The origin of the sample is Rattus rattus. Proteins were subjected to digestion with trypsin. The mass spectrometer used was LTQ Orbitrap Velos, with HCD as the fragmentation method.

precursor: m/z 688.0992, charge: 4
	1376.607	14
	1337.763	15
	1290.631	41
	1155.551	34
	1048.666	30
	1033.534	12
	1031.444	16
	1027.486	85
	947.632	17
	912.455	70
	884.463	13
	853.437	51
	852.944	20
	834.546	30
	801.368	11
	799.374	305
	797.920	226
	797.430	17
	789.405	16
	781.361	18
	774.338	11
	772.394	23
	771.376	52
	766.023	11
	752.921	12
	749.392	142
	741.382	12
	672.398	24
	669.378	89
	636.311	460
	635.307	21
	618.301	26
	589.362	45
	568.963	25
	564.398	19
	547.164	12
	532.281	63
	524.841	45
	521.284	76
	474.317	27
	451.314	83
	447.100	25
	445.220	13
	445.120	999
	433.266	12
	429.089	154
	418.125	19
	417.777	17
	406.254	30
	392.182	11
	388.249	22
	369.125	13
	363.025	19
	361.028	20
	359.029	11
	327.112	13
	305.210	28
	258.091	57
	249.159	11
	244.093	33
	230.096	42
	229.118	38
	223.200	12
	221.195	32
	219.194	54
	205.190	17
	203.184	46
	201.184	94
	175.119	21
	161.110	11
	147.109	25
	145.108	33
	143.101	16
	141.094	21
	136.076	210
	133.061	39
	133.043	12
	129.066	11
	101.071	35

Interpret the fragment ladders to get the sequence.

For the precursor at m/z 688.0992 in charge state 4+, the neutral mass is 2748.368 Da.

y series, C-terminal end first, starting from the mass of water plus a proton (19.018):
y1 451.314: +432.296 = K(+304.21)
y2 564.398: +113.084 = L/I
y4 834.546: +270.148 = possibly N + R
y5 947.632: +113.086 = L/I
y6 1048.666: +101.034 = T
From the last y ion up to MH+: 1700.71 = residues left unassigned

b-ion series, N-terminus onward, starting at 1.007 (a proton):
b1 406.254: +405.247 = T with the terminal +304.21
b2 521.284: +115.030 = D
b3 636.311: +115.027 = D
b4 799.374: +163.063 = Y
b5 912.455: +113.081 = L/I
b6 1027.486: +115.031 = D
b7 1155.551: +128.065 = Q

b 1155.551 plus y 1048.666 differs from the neutral mass plus two protons by 546.17 = residues left unassigned

These singly charged ions give only part of the sequence: [iTRAQ8plex]-TDDYLDQ[546.17 Da]TL[270.148 Da]LK[iTRAQ8plex]. L stands for leucine or isoleucine, which have the same mass.

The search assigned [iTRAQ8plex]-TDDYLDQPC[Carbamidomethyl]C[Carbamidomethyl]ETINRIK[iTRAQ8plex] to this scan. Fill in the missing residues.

- PC[Carbamidomethyl]C[Carbamidomethyl]E: calculated 546.157, observed 546.17
- NR: calculated 270.144, observed 270.148
The peptide's calculated mass is 2748.367 Da.

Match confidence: 0.99
Labelled peaks: imm Q (101.07), imm C(cam) (133.04), imm Y (136.08), internal LD (229.12), internal PC[Carbamidomethyl]-28 (230.10), internal DQ (244.09), internal PC[Carbamidomethyl] (258.09), cleaved tag (305.21), internal DYL (392.18), b1 (406.25), y4(2+) (417.78), internal PC[Carbamidomethyl]C[Carbamidomethyl] (418.13), y1 (451.31), y5(2+) (474.32), b2 (521.28), y6(2+) (524.84), y10(3+) (532.28), internal PC[Carbamidomethyl]C[Carbamidomethyl]E (547.16), y2 (564.40), y7(2+) (589.36), b3-18 (618.30), b3 (636.31), y8(2+) (669.38), y9(2+) (749.39), a4 (771.38), b4-18 (781.36), y10-17(2+) (789.41), y10(2+) (797.92), b4 (799.37), y4 (834.55), y11-18(2+) (852.94), y11-17(2+) (853.44), a5 (884.46), b5 (912.46), y5 (947.63), b6 (1027.49), y6 (1048.67), b7 (1155.55), y8 (1337.76)